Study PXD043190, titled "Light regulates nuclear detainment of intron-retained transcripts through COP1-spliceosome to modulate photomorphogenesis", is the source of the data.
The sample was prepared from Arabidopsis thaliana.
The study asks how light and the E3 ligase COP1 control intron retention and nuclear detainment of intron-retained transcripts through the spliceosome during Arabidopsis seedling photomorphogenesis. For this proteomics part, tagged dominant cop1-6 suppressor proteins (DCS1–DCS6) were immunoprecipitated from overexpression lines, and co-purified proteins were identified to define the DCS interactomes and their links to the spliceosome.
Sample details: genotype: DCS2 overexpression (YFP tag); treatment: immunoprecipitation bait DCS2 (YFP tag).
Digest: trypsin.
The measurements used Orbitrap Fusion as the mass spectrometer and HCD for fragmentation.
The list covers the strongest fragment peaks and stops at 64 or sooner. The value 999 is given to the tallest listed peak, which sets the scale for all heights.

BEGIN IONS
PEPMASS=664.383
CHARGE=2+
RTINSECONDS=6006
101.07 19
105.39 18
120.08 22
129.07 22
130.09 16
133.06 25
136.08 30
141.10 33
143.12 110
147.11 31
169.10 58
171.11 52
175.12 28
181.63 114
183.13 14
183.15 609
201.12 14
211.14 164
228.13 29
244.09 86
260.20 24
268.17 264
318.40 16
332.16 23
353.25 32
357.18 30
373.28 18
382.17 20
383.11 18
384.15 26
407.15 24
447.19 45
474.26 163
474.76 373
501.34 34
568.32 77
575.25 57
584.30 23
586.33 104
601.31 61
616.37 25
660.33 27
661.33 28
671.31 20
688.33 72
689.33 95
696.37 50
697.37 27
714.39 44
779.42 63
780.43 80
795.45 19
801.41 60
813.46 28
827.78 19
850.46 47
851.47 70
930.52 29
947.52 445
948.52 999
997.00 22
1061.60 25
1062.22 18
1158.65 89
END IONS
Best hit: GLPIPAYDQLLK
Confidence: 99%
Modified residues: none
Molecular formula: C63H102N14O17
Calculated monoisotopic mass: 1326.7547 Da
Backbone bonds with an ion: 10 of 11
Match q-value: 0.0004
Stretches of unproven order: G1-L2
Fragment ions: 947.52: y8; 268.17: b3; 474.26: y8(2+); 143.12: a2; 688.33: int PAYDQL; 779.42: y6; 575.25: int PAYDQ; 171.11: b2; 850.46: y7; 447.19: int PAYD; 501.34: y4; 147.11: y1; 357.18: int DQL; 136.08: immonium Y; 616.37: y5; 407.15: int YDQ; 260.20: y2; 332.16: int PAY; 101.07: immonium Q; 373.28: y3; 130.09: y1-NH3